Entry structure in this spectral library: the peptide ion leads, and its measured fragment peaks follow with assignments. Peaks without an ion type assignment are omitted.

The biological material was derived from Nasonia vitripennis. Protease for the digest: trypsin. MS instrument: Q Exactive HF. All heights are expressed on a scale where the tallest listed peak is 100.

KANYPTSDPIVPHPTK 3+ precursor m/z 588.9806
1. pk 129.102 100 (y1-H2O)
2. pk 130.086 32 (y1-NH3)
3. pk 136.075 30 (imm. Y)
4. pk 147.112 45 (y1)
5. pk 183.149 23 (PI-CO internal)
6. pk 199.107 10 (PT internal)
7. pk 200.138 20 (b2)
8. pk 211.144 21 (PI internal)
9. pk 235.120 36 (PH internal)
10. pk 327.203 6 (y3-H2O)
11. pk 345.212 58 (y3)
12. pk 401.167 19 (PTSD internal)
13. pk 444.767 26 (y8++)
14. pk 477.245 29 (b4)
15. pk 482.273 10 (y4)
16. pk 487.731 12 (b9++)
17. pk 579.325 88 (y5)
18. pk 678.391 48 (y6)
19. pk 791.470 15 (y7)
20. pk 859.392 15 (b8-H2O)
21. pk 877.404 72 (b8)
22. pk 974.457 12 (b9)
23. pk 975.462 13 (b9 isotope)
24. pk 1087.539 18 (b10)
Chance of being right: 99%

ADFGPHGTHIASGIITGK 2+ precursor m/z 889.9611
1. pk 129.102 49 (y1-H2O)
2. pk 130.086 8 (y1-NH3)
3. pk 147.113 30 (y1)
4. pk 186.124 6 (y2-H2O)
5. pk 204.134 37 (y2)
6. pk 305.181 100 (y3)
7. pk 418.265 40 (y4)
8. pk 517.246 7 (b10++)
9. pk 552.766 8 (b11++)
10. pk 615.788 29 (b13-H2O++)
11. pk 624.790 60 (b13++)
12. pk 675.402 15 (y7)
13. pk 681.329 33 (b14++)
14. pk 694.886 13 (y14++)
15. pk 695.383 19 (y14++ isotope)
16. pk 723.398 16 (y15++)
17. pk 737.868 13 (b15++)
18. pk 746.438 23 (y8)
19. pk 779.388 6 (b16-H2O++)
20. pk 788.410 17 (b16++)
21. pk 796.933 67 (y16++)
22. pk 797.431 77 (y16++ isotope)
23. pk 854.456 5 (y17++)
24. pk 880.954 19 (precursor-H2O++)
25. pk 881.454 33 (precursor-NH3++)
26. pk 920.405 14 (b9)
27. pk 996.579 6 (y10)
28. pk 1033.490 16 (b10)
29. pk 1104.523 21 (b11)
30. pk 1154.655 26 (y12)
31. pk 1248.567 7 (b13)
32. pk 1361.657 27 (b14)
33. pk 1474.733 28 (b15)
Chance of being right: 99%

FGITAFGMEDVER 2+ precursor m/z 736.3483
1. pk 102.055 15 (imm. E)
2. pk 120.081 100 (imm. F)
3. pk 175.119 39 (y1)
4. pk 205.097 17 (b2)
5. pk 254.149 18 (GIT-H2O internal)
6. pk 272.160 10 (GIT internal)
7. pk 377.180 11 (TAFG internal)
8. pk 403.228 12 (y3)
9. pk 419.226 10 (b4)
10. pk 778.345 11 (y6)
11. pk 835.357 64 (y7)
12. pk 982.428 71 (y8)
13. pk 1053.465 38 (y9)
14. pk 1154.513 46 (y10)
Chance of being right: 99%